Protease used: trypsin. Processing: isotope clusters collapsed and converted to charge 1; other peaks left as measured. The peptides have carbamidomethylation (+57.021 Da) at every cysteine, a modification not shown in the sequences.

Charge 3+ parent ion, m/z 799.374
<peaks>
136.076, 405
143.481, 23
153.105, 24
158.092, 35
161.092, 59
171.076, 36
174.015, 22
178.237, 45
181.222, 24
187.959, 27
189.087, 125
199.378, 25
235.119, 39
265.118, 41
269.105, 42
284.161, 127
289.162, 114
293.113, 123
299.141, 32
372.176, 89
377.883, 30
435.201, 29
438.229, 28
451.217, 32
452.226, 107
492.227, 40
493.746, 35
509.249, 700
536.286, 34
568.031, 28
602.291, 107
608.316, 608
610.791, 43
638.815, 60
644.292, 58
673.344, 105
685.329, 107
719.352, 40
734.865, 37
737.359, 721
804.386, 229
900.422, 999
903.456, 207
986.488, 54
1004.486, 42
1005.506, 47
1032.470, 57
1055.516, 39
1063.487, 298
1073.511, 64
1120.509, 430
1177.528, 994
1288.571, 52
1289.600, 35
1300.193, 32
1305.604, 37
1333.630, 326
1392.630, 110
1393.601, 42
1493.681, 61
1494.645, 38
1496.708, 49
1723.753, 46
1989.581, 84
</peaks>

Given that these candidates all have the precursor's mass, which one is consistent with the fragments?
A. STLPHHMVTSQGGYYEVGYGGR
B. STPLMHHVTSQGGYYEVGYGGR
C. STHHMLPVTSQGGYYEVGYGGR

The answer is A, STLPHHMVTSQGGYYEVGYGGR. Series b and y, matched ions: 22 for A, 19 for B and 19 for C.

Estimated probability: 99%
Matched peaks: y8 900.42, y11 1177.53, y7 737.36, y5 509.25, y6 608.32, y10 1120.51, imm(Y) 136.08, b13 1333.63, y9 1063.49, b7 804.39, b8 903.46, b3-H2O 284.16, b2 189.09, int. YE 293.11, y3 289.16, y13 1392.63, int. PHHMV 602.29, y4 452.23, b6 673.34, int. PHH 372.18, b10-H2O 1073.51, y14 1493.68, b12^2+ 638.82, a2 161.09, y12-H2O^2+ 644.29, b9-H2O 986.49, y12-NH3 1288.57, b14 1496.71, y16 1723.75, int. HM 269.11, b9 1004.49, int. YE-CO 265.12, y7-H2O 719.35, y5-NH3 492.23, int. PH 235.12, y12 1305.60, b2-H2O 171.08, y1-NH3 158.09, b9-H2O^2+ 493.75, b5 536.29, y4-NH3 435.20